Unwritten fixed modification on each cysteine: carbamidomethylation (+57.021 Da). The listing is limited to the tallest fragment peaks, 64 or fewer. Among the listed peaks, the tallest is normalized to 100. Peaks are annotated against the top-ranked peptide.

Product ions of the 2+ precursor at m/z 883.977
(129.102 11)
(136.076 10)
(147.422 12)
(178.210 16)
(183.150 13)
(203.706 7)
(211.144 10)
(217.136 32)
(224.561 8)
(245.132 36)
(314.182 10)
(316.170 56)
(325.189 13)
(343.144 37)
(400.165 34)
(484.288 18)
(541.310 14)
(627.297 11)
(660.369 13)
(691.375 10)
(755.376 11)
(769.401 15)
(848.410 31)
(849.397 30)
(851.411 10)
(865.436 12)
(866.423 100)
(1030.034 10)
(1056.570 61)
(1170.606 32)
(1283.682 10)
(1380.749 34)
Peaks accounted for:
y1-H2O 129.102
a2 217.136
b2 245.132
y3-H2O 314.182
b3 316.170
int PIN 325.189
y6 660.369
y10 1056.570
y11 1170.606
y12 1283.682
y13 1380.749
Candidate: MLAAPINPADINTIQGK
Estimated probability: 0.90
PTMs: none
Formula: C77H131N21O24S
Theoretical neutral mass: 1765.9397 Da
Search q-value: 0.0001
Observed mass: 1765.939 Da
Order taken from the database: M1-L2, P8-I11, N12-K17

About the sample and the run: Organisms in this study: Spodoptera frugiperda and Trichoplusia ni. Recorded for this sample: strain: High Five; material: cells; extract: tryptic peptides, high pH reversed-phase prefractionated; method: MaxQuant Andromeda peak list, HCD FTMS. The digest was prepared with trypsin. Fragment peaks have been charge-reduced to 1+ wherever their charge could be determined.